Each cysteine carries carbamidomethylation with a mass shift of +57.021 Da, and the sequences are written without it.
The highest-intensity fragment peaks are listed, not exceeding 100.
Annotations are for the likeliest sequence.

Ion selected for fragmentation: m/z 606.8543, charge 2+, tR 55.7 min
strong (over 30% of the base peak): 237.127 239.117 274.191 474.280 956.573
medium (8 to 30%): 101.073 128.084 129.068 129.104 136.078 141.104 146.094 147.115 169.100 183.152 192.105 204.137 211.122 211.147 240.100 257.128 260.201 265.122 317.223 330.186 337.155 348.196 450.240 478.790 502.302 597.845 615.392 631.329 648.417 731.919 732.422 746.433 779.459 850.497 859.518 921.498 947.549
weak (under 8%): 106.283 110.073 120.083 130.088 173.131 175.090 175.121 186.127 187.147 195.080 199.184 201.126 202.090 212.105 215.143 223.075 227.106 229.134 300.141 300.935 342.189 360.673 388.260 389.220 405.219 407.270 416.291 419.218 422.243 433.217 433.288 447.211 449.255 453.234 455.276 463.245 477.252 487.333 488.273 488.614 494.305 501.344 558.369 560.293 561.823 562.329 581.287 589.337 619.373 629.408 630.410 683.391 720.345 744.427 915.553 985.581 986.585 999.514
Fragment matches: 956.573 = y8 | 274.191 = y2 | 239.117 = b2-H2O | 746.433 = y6 | 240.100 = b2-NH3 | 257.128 = b2 | 597.845 = precursor-H2O^2+ | 615.392 = y5 | 478.790 = y8^2+ | 859.518 = y7 | 502.302 = y4 | 450.240 = b4-NH3 | 101.073 = a1 | 337.155 = b3-NH3 | 921.498 = b8-H2O | 683.391 = internal-PLMLLD | 175.121 = y1 | 389.220 = y3 | 342.189 = internal-PLM | 581.287 = b5-NH3 | 455.276 = internal-PLML | 449.255 = b4-H2O | 229.134 = a2
Possible peptides:
1) QQPLMLLDVR, high, 99%
Modified residues: none
Monoisotopic mass: 1211.6696 Da
Precursor error: +20.1 ppm
Explained intensity: 41%
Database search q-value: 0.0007
Residues whose order the peaks leave open: none

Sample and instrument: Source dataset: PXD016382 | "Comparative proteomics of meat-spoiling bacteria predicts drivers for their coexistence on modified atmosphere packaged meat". Sample details: material: bacterial cells; medium: meat simulation medium; time: exponential growth phase. Protease: trypsin. These are HCD spectra acquired on Q Exactive HF-X.